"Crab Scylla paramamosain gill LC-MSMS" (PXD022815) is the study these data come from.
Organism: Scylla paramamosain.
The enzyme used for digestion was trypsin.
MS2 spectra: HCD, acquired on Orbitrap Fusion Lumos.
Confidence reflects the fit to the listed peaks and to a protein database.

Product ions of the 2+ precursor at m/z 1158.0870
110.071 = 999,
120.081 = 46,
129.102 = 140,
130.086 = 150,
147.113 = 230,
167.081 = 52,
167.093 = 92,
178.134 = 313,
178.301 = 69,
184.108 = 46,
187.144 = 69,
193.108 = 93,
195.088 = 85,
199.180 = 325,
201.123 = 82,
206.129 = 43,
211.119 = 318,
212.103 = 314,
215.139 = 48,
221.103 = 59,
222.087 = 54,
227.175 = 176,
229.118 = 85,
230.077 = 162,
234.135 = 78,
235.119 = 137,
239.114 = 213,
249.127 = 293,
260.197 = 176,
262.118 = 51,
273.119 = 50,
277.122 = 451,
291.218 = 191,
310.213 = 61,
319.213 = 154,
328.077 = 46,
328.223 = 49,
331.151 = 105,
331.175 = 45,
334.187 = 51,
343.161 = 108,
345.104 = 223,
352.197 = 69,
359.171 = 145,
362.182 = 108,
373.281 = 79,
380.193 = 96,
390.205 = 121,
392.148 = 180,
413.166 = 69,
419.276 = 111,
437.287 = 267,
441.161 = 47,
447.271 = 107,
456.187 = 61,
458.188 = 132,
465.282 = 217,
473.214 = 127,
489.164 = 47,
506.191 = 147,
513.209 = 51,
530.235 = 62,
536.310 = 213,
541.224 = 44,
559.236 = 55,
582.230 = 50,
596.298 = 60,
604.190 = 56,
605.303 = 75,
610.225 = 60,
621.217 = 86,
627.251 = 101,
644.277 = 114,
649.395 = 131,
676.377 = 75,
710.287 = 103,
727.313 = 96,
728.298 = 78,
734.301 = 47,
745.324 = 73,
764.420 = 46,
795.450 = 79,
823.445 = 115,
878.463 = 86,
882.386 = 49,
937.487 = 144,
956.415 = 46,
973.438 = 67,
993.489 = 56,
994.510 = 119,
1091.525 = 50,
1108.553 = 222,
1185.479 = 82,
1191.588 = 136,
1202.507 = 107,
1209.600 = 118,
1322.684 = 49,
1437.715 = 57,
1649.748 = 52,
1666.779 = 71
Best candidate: IITHPNFNGNTLDNDIM[Dioxidation]LIK (confidence 90%)
Molecular formula: C101H163N27O33S
Theoretical neutral mass: 2314.1627 Da
Precursor error: -1.4 ppm
Intensity explained: 54%
Cleavages seen: 17 of 19
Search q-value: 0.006
Species: Sus scrofa
Order taken from the database: P5-N6
Interpreted peaks: [(110.071, "imm(H)"), (199.180, "a2"), (437.287, "a4"), (147.113, "y1"), (345.104, "int DND"), (1108.553, "b10"), (465.282, "b4"), (536.310, "y4"), (392.148, "int DIM[Dioxidation]"), (227.175, "b2"), (260.197, "y2"), (130.086, "y1-NH3"), (506.191, "int NDIM[Dioxidation]"), (359.171, "int PNF"), (937.487, "b8"), (129.102, "y1-H2O"), (1191.588, "b11-H2O"), (458.188, "int LDND"), (649.395, "y5"), (473.214, "int PNFN"), (390.205, "int IM[Dioxidation]L"), (994.510, "b9"), (1209.600, "b11"), (823.445, "b7"), (644.277, "int PNFNGN"), (343.161, "int LDN"), (447.271, "b4-H2O"), (878.463, "y7"), (373.281, "y3"), (795.450, "a7"), (676.377, "b6"), (605.303, "b11^2"), (1666.779, "b15"), (352.197, "int ITH"), (530.235, "int PNFNG"), (310.213, "b3-H2O"), (596.298, "b11-H2O^2"), (1437.715, "b13"), (993.489, "y8"), (1649.748, "b15-NH3"), (334.187, "int ITH-H2O"), (273.119, "int GNT"), (1091.525, "b10-NH3"), (1322.684, "b12"), (328.223, "b3"), (120.081, "imm(F)"), (764.420, "y6")]